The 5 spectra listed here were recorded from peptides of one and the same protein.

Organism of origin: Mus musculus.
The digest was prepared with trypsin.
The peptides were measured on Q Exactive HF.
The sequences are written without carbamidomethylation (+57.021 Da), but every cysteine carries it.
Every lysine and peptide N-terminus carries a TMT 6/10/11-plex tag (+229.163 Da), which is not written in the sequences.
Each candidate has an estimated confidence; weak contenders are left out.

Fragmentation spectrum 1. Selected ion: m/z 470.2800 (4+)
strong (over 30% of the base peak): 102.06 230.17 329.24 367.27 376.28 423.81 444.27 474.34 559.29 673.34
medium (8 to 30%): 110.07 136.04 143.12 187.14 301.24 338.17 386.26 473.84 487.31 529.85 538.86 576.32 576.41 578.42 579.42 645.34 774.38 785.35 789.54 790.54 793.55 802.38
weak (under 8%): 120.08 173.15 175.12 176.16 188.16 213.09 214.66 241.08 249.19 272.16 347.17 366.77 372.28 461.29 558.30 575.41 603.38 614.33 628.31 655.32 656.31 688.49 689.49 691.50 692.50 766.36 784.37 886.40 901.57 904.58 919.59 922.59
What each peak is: y1 +K at 376.28, y2^2 +K at 367.27, y3^2 +I at 423.81, y4^2 +T at 474.34, y5^2 +E at 538.86, y6^2 +E at 603.38, b1 +V at 329.24, b2 +D at 444.27, b3 +D at 559.29, b4 +N at 673.34, b5 +E at 802.38, y5-18^2 at 529.85, b4-18 at 655.32, b4-17 at 656.31, b5-18 at 784.37, b5-17 at 785.35, a1 at 301.24, a4 at 645.34, a5 at 774.38, Imm-E at 102.06, whole tag at 230.17
Candidate sequences:
* VDDNEETIKK - 0.90

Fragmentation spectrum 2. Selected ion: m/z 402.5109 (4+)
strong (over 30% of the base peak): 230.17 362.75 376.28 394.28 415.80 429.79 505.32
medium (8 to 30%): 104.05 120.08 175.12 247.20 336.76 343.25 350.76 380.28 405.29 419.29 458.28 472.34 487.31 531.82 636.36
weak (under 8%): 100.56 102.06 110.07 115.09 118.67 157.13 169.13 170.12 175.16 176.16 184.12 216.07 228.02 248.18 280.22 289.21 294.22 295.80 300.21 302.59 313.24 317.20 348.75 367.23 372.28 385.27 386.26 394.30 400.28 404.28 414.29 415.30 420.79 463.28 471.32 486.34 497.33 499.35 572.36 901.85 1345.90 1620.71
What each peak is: y1 +K at 376.28, y2 +E at 505.32, y3 +M at 636.36, b1^2 +K at 294.22, b2^2 +L at 350.76, b3^2 +S at 394.28, b4^2 +A at 429.79, b5^2 +I at 486.34, y2-18 at 487.31, b3-18^2 at 385.27, b4-18^2 at 420.79, Imm-E at 102.06, Imm-M at 104.05, whole tag at 230.17
Candidate sequences:
* KLSAIMEK - 0.99

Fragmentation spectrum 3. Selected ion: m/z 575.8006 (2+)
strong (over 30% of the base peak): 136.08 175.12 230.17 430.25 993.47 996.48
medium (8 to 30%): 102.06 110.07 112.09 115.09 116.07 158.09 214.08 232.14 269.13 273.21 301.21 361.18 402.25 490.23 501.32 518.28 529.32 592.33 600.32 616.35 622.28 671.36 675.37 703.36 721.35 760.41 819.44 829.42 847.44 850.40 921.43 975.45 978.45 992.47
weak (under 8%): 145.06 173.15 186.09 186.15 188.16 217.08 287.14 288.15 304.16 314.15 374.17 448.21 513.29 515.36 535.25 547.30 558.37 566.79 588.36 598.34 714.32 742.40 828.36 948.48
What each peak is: y1 +R at 175.12, y2 +E at 304.16, y4 +GS at 448.21, y5 +S at 535.25, y6 +S at 622.28, y7 +V at 721.35, y8 +E at 850.40, b1 +A at 301.21, b2 +E at 430.25, b3 +V at 529.32, b4 +S at 616.35, b6 +SG at 760.41, b7 +S at 847.44, y1-17 at 158.09, y2-17 at 287.14, y3-17 at 374.17, b4-18 at 598.34, b6-18 at 742.40, b7-18 at 829.42, a1 at 273.21, a2 at 402.25, a3 at 501.32, a4 at 588.36, a7 at 819.44, parent-18^2 at 566.79, internal-SG at 145.06, internal-SE at 217.08, Imm-E at 102.06, Imm-R-17 at 112.09, whole tag at 230.17
Candidate sequences:
* AEVSSGSER - 0.99

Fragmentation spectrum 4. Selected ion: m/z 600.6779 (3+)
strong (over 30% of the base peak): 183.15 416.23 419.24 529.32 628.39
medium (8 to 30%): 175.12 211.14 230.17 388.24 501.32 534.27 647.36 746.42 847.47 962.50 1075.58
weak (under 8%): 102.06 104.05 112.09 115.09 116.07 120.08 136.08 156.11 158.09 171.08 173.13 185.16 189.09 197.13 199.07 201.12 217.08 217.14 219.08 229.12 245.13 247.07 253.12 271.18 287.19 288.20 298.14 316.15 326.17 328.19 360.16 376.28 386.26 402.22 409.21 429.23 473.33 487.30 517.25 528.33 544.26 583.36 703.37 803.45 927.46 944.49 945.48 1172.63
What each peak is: y1 +R at 175.12, y2 +L at 288.20, y3 +M at 419.24, y4 +D at 534.27, y5 +L at 647.36, y6 +V at 746.42, y7 +T at 847.47, y8 +D at 962.50, y9 +L at 1075.58, y10 +P at 1172.63, b1 +G at 287.19, b2 +E at 416.23, b3 +L at 529.32, b4 +V at 628.39, y1-17 at 158.09, y2-17 at 271.18, y3-17 at 402.22, y4-17 at 517.25, y8-18 at 944.49, y8-17 at 945.48, a2 at 388.24, a3 at 501.32, internal-TV-28 at 173.13, internal-PL-28 at 183.15, internal-DT-28 at 189.09, internal-VP at 197.13, internal-DT-18 at 199.07, internal-TV at 201.12, internal-PL at 211.14, internal-DT at 217.08, internal-ML-28 at 217.14, internal-DM-28 at 219.08, internal-LD at 229.12, internal-ML at 245.13, internal-DM at 247.07, internal-DTV-18 at 298.14, internal-DTV at 316.15, internal-PLD at 326.17, internal-VLD at 328.19, internal-LDM at 360.16, internal-LDTV at 429.23, Imm-E at 102.06, Imm-M at 104.05, Imm-R-17 at 112.09, whole tag at 230.17
Candidate sequences:
* GELVPLDTVLDMLR - 0.99

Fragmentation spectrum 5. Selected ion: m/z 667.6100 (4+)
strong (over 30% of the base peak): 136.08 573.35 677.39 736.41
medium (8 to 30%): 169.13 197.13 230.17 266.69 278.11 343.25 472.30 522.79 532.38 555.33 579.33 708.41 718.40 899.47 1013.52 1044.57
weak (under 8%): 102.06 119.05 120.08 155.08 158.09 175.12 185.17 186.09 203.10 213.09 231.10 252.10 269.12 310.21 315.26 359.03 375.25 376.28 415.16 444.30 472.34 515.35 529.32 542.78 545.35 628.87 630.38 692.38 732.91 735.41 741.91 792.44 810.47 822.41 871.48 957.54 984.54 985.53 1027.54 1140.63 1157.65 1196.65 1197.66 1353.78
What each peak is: y1 +R at 175.12, y2 +K at 532.38, y2^2 at 266.69, y4 +YD at 810.47, y5 +F at 957.54, y6 +S at 1044.57, y6^2 at 522.79, y7 +I at 1157.65, y7^2 at 579.33, y8^2 +V at 628.87, y9 +P at 1353.78, y9^2 at 677.39, y10^2 +E at 741.91, y11^2 +T at 792.44, b1 +L at 343.25, b2 +E at 472.30, b3 +T at 573.35, b4 +Y at 736.41, b5 +Y at 899.47, b6 +N at 1013.52, y1-17 at 158.09, y2-17 at 515.35, y3-17 at 630.38, y6-17 at 1027.54, y7-17 at 1140.63, y10-18^2 at 732.91, b3-18 at 555.33, b4-18 at 718.40, a1 at 315.26, a2 at 444.30, a3 at 545.35, a4 at 708.41, a5 at 871.48, a6 at 985.53, internal-PV-28 at 169.13, internal-NA at 186.09, internal-PV at 197.13, internal-ET-28 at 203.10, internal-ET-18 at 213.09, internal-ET at 231.10, internal-YN at 278.11, internal-PVI at 310.21, Imm-E at 102.06, Imm-F at 120.08, Imm-Y at 136.08, whole tag at 230.17
Candidate sequences:
* LETYYNATEPVISFYDKR - 0.99

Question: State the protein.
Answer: Adenylate kinase isoenzyme 1 (Ak1, Q9R0Y5).

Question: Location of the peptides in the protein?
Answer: AEVSSGSER (45-53), KLSAIMEK (56-63), GELVPLDTVLDMLR (64-77), VDDNEETIKK (139-148), LETYYNATEPVISFYDKR (150-167).

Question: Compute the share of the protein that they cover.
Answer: The sequence coverage is 59 of 194 residues, equal to 30%.